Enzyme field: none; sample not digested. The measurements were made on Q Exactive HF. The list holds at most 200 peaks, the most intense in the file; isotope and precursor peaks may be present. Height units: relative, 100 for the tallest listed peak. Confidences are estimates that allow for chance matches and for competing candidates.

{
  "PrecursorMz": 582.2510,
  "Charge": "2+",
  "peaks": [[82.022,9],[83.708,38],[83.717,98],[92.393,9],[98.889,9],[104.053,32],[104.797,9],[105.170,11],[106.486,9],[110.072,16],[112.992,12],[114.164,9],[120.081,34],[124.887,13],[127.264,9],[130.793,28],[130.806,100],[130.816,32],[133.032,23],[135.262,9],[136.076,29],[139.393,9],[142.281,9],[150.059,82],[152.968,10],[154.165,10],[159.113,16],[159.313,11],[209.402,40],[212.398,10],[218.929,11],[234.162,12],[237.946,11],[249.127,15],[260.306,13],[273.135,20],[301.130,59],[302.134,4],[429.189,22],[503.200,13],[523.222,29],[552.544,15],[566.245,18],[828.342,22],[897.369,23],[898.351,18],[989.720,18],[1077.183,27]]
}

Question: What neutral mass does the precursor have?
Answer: Evaluating 2 × (m/z − 1.00728) gives 1162.487 Da.

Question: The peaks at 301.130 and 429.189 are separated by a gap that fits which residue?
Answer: Between the peaks lies a gap of 128.059, matching glutamine (Q), for which the residue mass is 128.059.

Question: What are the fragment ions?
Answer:
m/z 150.059: y1 +M
m/z 249.127: y2 +V
m/z 301.130: b2 +YH
m/z 429.189: b3 +Q
m/z 566.245: b4 +H
m/z 828.342: b6 +FD
m/z 897.369: b7-18
m/z 898.351: b7-17
m/z 273.135: a2
m/z 302.134: int(DSV)
m/z 104.053: imm. M
m/z 110.072: imm. H
m/z 120.081: imm. F
m/z 136.076: imm. Y

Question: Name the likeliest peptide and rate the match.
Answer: YHQHFDSVM [confident]

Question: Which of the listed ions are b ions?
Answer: b2, b3, b4 and b6.